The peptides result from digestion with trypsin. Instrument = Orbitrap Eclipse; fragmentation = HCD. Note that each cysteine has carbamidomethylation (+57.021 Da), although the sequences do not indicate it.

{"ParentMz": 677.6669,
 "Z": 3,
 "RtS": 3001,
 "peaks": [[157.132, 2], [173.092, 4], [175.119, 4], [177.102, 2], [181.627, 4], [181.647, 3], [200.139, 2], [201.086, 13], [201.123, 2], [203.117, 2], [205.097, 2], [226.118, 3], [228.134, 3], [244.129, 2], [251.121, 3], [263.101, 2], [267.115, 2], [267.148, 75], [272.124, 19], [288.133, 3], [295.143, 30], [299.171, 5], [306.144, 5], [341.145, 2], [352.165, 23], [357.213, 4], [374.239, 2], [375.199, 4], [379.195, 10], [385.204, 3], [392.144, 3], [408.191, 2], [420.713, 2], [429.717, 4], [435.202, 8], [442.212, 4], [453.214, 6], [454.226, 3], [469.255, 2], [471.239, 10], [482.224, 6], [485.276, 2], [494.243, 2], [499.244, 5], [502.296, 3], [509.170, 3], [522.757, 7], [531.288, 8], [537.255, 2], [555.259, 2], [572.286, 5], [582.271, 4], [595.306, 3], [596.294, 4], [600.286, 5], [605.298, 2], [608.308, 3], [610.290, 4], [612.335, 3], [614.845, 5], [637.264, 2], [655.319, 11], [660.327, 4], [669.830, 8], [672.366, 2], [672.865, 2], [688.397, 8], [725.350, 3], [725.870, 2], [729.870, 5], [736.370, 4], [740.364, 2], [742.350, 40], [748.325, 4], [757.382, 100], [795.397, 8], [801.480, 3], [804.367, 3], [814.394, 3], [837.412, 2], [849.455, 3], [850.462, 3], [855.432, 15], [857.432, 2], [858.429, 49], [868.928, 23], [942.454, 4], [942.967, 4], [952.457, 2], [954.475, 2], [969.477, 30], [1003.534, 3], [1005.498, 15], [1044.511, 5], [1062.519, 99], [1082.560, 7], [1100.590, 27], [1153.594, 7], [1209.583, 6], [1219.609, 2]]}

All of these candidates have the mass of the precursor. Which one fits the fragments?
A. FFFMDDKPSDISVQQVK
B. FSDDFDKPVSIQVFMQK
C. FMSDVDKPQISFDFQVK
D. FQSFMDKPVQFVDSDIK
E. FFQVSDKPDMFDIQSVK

A, i.e. FFFMDDKPSDISVQQVK.

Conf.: secure, 99%
Fragment ions: 267.148 = a2; 295.143 = b2; 357.213 = y3-NH3; 374.239 = y3; 442.212 = b3; 502.296 = y4; 509.170 = internal-FMDD; 614.845 = y11²⁺; 672.366 = y12²⁺; 672.865 = y12²⁺ 13C; 688.397 = y6; 729.870 = y13²⁺; 795.397 = y14²⁺; 801.480 = y7; 868.928 = y15²⁺; 942.454 = y16²⁺; 1003.534 = y9; 1100.590 = y10